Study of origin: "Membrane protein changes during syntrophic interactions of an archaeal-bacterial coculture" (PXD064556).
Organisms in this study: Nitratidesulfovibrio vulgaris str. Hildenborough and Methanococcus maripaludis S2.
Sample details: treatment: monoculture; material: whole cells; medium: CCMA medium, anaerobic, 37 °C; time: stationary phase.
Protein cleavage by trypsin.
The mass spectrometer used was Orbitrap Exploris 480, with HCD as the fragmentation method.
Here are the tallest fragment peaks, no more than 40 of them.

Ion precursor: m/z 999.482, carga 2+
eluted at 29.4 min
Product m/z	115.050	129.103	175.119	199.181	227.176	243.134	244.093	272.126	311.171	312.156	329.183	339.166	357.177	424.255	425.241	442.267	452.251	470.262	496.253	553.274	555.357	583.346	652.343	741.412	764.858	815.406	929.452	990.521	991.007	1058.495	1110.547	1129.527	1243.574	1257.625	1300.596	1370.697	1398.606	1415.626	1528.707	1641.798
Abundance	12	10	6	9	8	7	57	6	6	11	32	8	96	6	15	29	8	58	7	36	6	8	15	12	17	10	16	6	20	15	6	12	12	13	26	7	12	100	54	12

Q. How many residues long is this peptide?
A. 19 residues in total.

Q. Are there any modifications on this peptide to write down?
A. Yes. To be listed: deamidation on N7.

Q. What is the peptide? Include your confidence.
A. GGEIIIN(+0.98)GNAENYVGSAYR (0.99)

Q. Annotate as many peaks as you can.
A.
115.050,b2
175.119,y1
199.181,int. II-CO
227.176,int. II
243.134,int. EI
244.093,b3
329.183,a4
339.166,b4-H2O
357.177,b4
442.267,a5
452.251,b5-H2O
470.262,b5
496.253,y4
553.274,y5
583.346,b6
652.343,y6
764.858,y14²⁺
815.406,y7
929.452,y8
1058.495,y9
1129.527,y10
1243.574,y11
1300.596,y12
1398.606,y13-NH3
1415.626,y13
1528.707,y14
1641.798,y15

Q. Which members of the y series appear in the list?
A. y1, y4, y5, y6, y7, y8, y9, y10, y11, y12, y13, y14 and y15.

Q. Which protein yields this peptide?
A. Tungsten-containing formylmethanofuran dehydrogenase 2 subunit C (fwdC, P0CW43, Methanococcus maripaludis), residues 120 to 138.

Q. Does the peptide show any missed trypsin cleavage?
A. None were missed.